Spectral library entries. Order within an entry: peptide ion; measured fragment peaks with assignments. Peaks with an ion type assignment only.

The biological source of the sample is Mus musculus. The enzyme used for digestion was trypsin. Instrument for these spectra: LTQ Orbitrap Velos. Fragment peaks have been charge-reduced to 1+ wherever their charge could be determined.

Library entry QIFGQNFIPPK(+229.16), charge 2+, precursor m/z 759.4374
101.071 4 a1
120.081 16 imm F
183.150 6 int(IP-28)
186.088 3 int(GQ)
205.099 2 int(FG)
211.146 5 int(IP)
214.156 21 a2
224.141 3 b2-18
230.171 6 whole tag
242.151 9 b2
243.110 3 int(QN)
262.121 3 int(NF)
300.132 4 int(GQN)
333.157 6 int(FGQ)
372.195 3 b3-17
376.278 44 y1
389.220 2 b3
446.246 2 b4
447.203 5 int(FGQN)
473.331 28 y2
552.378 3 y3-18
570.385 100 y3
671.318 3 b6-17
683.471 7 y4
818.390 4 b7-17
Conf.: confident, 99%

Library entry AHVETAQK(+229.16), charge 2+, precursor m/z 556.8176
110.072 18 imm H
181.110 24 a2
209.105 100 b2
209.141 8 int(HV-28)
229.119 1 int(VE)
230.172 12 whole tag
237.137 6 int(HV)
280.181 1 a3
290.164 2 b3-18
308.174 25 b3
348.171 2 int(HVE-18)
366.177 1 int(HVE)
376.279 15 y1
409.224 1 a4
437.218 4 b4
487.311 2 y2-17
504.338 13 y2
520.257 1 b5-18
538.263 1 b5
575.376 15 y3
658.410 1 y4-18
676.424 24 y4
787.458 5 y5-18
805.469 39 y5
887.510 1 y6-17
904.538 33 y6
1041.601 3 y7
Conf.: confident, 99%

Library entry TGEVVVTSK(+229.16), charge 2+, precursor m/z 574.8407
102.055 14 imm E
159.077 39 b2
171.150 13 int(VV-28)
173.129 3 int(VT-28)
183.113 6 int(VT-18)
187.072 9 int(GE)
199.145 9 int(VV)
201.124 9 int(VT)
211.107 1 int(EV-18)
229.119 12 int(EV)
230.171 25 whole tag
260.124 8 a3
270.109 5 b3-18
286.141 10 int(GEV)
288.120 100 b3
359.194 15 a4
369.178 7 b4-18
376.277 21 y1
387.189 34 b4
458.265 6 a5
463.309 35 y2
468.248 2 b5-18
486.259 9 b5
564.358 86 y3
645.418 3 y4-18
663.427 86 y4
762.494 47 y5
861.567 6 y6
Conf.: confident, 99%

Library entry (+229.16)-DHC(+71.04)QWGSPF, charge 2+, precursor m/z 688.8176
101.071 6 imm Q
110.071 5 imm H
120.081 5 imm F
145.061 1 int(GS)
157.097 8 int(SP-28)
159.092 26 imm W
166.086 3 y1
185.092 7 int(SP)
230.170 14 whole tag
244.108 2 int(WG)
263.139 100 y2
303.112 3 int(C(+71.04)Q)
312.111 2 int(HC(+71.04))
345.197 29 b1
350.171 3 y3
454.260 16 a2
482.256 45 b2
505.716 1 b6-17^2
628.308 30 a3
656.303 35 b3
756.367 19 a4
784.362 36 b4
942.447 10 a5
970.442 6 b5
1027.460 19 b6
1086.501 6 a7
1096.485 4 b7-18
1114.496 2 b7
Conf.: confident, 99%

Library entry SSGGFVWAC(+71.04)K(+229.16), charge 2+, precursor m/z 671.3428
120.081 100 imm F
159.092 38 imm W
175.072 3 b2
214.083 5 b3-18
230.170 62 whole tag
262.118 6 int(GGF)
271.103 5 b4-18
289.116 11 b4
376.276 23 y1
408.187 12 a5
418.172 4 b5-18
436.182 5 b5
550.324 33 y2
621.360 38 y3
807.439 38 y4
906.512 7 y5
Conf.: confident, 99%